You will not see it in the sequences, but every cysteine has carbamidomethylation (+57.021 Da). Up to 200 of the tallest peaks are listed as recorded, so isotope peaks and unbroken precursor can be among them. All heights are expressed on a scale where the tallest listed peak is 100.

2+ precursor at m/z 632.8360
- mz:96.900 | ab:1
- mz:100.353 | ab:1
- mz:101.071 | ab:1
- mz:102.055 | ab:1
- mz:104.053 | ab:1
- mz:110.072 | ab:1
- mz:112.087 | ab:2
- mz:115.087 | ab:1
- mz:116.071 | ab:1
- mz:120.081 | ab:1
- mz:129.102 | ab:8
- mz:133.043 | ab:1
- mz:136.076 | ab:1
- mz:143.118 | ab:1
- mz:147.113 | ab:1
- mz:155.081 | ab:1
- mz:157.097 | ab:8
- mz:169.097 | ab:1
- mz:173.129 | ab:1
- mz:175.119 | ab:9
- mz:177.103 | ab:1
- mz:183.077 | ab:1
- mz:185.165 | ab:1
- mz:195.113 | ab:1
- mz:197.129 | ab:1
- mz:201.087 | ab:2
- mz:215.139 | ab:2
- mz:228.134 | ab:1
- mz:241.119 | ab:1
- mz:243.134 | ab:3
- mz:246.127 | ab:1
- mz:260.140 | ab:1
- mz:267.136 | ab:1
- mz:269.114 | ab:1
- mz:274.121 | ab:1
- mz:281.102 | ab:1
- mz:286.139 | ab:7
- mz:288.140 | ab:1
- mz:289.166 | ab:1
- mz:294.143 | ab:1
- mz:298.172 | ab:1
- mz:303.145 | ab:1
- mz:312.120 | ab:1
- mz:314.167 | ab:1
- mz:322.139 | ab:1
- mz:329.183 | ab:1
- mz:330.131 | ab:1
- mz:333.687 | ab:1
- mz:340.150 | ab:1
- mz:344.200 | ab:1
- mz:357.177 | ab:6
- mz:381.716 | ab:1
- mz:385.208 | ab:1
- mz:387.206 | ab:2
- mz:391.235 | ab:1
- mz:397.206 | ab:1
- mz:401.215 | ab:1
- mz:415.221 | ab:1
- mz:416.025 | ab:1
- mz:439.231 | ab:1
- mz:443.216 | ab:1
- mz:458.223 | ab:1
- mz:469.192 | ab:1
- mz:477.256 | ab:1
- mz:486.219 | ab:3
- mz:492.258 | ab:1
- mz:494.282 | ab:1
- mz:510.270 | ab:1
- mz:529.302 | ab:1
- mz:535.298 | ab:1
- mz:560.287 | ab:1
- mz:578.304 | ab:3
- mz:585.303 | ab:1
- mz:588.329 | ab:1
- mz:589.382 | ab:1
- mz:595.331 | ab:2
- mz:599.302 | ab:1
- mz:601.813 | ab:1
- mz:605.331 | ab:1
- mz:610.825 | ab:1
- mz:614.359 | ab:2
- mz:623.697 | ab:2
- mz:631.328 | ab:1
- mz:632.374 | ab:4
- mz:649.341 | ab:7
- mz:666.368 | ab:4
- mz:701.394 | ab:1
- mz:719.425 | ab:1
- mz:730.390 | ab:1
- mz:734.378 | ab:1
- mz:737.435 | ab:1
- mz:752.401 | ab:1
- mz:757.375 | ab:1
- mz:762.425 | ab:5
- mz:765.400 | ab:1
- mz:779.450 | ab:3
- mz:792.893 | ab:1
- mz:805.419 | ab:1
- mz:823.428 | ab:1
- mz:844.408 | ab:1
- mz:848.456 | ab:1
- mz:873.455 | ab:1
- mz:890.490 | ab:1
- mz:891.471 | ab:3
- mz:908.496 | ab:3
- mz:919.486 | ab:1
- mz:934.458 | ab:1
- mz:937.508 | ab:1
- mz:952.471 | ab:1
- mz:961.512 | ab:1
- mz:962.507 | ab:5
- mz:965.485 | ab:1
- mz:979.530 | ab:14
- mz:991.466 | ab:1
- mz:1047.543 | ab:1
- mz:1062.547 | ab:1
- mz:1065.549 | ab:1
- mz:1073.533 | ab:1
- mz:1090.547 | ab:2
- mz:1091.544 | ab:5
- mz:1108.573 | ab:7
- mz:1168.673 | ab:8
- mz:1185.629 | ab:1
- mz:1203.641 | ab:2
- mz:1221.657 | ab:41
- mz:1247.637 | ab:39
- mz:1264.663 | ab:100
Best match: [Carbamyl]-LEAEIATYRR
Confidence in the match: 85%
Formula: C54H89N17O18 | Theoretical neutral mass: 1263.6571 Da | Backbone bonds with an ion: 9 of 9 | Protein match: Keratin, type I cytoskeletal 18 (Krt18, Q5BJY9) | Protein positions: 366-375 | Protein's organism: Rattus norvegicus | Precursor neutral mass: 1263.657 Da | Order not shown by the fragments: none
Assigned peaks:
- 102.055: imm. E
- 112.087: imm. R-NH3
- 129.102: a1
- 136.076: imm. Y
- 157.097: b1
- 175.119: y1
- 286.139: b2
- 312.120: internal EAE-H2O
- 329.183: a3
- 330.131: internal EAE
- 333.687: y5^2
- 357.177: b3
- 381.716: y6-NH3^2
- 385.208: internal AEIA
- 415.221: internal EIAT
- 443.216: internal EAEI
- 458.223: a4
- 477.256: y3-NH3
- 486.219: b4
- 492.258: internal ATYR
- 494.282: y3
- 578.304: y4-NH3
- 595.331: y4
- 599.302: b5
- 649.341: y5-NH3
- 666.368: y5
- 762.425: y6-NH3
- 779.450: y6
- 890.490: y7-H2O
- 891.471: y7-NH3
- 908.496: y7
- 934.458: b8
- 961.512: y8-H2O
- 962.507: y8-NH3
- 979.530: y8
- 1073.533: b9-NH3
- 1090.547: b9
- 1091.544: y9-NH3
- 1108.573: y9
- 1264.663: parent

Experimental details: The sample was obtained from Rattus norvegicus. The study tests whether the 2-phenyloxazole compound PHOX15, which inhibits tau aggregation and the tau kinases GSK3β and Cdk5, changes protein levels and phosphorylation in neuronal cells. Neuronally differentiated rat PC12 cells were treated with PHOX15 or DMSO carrier and analysed by label-free proteomics and TiO2-enriched phosphoproteomics. Peptides were produced with trypsin as the protease. Spectra from Q Exactive.